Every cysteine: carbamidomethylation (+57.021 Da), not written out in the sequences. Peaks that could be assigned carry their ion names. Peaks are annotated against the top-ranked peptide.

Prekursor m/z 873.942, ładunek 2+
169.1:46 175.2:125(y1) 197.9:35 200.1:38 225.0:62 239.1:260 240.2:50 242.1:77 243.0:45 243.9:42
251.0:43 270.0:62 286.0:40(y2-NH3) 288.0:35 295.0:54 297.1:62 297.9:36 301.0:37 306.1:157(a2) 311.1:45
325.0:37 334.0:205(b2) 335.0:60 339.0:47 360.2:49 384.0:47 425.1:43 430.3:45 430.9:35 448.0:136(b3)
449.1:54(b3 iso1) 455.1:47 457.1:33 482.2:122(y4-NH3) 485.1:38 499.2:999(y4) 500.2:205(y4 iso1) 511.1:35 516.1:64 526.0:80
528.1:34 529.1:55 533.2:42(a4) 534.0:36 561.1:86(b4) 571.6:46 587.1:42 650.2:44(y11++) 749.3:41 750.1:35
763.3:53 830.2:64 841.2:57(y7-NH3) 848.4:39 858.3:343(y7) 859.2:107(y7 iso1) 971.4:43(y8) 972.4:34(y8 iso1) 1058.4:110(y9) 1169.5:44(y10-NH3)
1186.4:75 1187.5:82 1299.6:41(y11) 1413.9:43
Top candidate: M(ox)WNIQSIPFDPVQR
Posterior probability: 98%
Other candidates: none close
Mods: oxidation on M1; Chemical formula: C79H119N21O22S; Calculated monoisotopic mass: 1745.8559 Da; Cleavages seen: 8 of 13; Protein match: Uncharacterized protein ORF85 (ORF85, F1D1A7); Precursor neutral mass: 1745.869 Da

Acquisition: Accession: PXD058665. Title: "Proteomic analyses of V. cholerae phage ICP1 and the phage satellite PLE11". Species listed for the study: Vibrio cholerae O1 biovar El Tor str. N16961 and Vibrio phage ICP1_2006_E. The sample: strain: ICP1_2006_Dha_E deltaCRISPR deltacas2-3; material: purified ICP1 virions; genotype: PLE-negative host; treatment: infection with ICP1_2006_Dha_E deltaCRISPR deltacas2-3 at MOI 2.5. Protein cleavage by trypsin. Spectra were acquired by HCD fragmentation; the instrument was Orbitrap Fusion Lumos. The fragment scans are low resolution (about ±0.5 m/z).